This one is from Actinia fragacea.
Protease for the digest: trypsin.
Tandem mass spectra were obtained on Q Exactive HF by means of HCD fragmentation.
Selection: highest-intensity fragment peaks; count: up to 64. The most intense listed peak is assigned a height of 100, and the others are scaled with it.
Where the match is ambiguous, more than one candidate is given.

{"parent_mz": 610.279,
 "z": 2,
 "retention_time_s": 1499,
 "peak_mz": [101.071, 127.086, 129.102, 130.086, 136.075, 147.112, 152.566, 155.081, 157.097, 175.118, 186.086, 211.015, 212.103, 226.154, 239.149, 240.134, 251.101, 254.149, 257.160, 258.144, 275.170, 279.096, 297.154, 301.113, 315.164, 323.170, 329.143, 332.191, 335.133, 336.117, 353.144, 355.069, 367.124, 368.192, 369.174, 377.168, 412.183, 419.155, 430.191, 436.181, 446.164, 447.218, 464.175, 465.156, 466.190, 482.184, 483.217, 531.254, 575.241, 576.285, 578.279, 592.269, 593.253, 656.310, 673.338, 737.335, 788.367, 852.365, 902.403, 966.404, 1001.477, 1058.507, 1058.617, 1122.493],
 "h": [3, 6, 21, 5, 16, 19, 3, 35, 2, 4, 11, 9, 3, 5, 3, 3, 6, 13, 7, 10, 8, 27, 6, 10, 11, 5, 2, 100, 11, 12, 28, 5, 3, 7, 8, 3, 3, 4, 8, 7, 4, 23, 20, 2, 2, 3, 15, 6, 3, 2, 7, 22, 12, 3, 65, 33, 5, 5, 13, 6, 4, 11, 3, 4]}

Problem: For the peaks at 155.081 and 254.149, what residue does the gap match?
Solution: The gap comes to 99.068. The residue that fits is valine (V), residue mass 99.068.

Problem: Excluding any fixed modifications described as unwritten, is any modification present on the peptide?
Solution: Affirmative: oxidation on M10.

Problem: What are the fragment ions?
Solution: 127.086 = a2, 155.081 = b2, 175.118 = y1, 226.154 = a3, 254.149 = b3, 368.192 = b4, 369.174 = y6++, 466.190 = b5-NH3, 483.217 = b5, 576.285 = y5-CH4SO, 578.279 = precursor-CH4SO++, 673.338 = y6-CH4SO, 737.335 = y6, 788.367 = y7-CH4SO, 852.365 = y7, 902.403 = y8-CH4SO, 966.404 = y8, 1001.477 = y9-CH4SO, 1122.493 = y10

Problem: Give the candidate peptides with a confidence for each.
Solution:
  PGVNDPNFGM[Oxidation]R, probability 0.85
  PGVNDP[Oxidation]NFGMR, probability 0.15

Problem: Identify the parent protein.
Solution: LOW QUALITY PROTEIN: scavenger receptor cysteine-rich domain superfamily protein-like (LOC116287676, A0A6P8H440, Actinia tenebrosa), residues 828 to 838 (not unique: other genes encoding it, 3).

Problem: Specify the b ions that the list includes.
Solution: b2, b3, b4 and b5.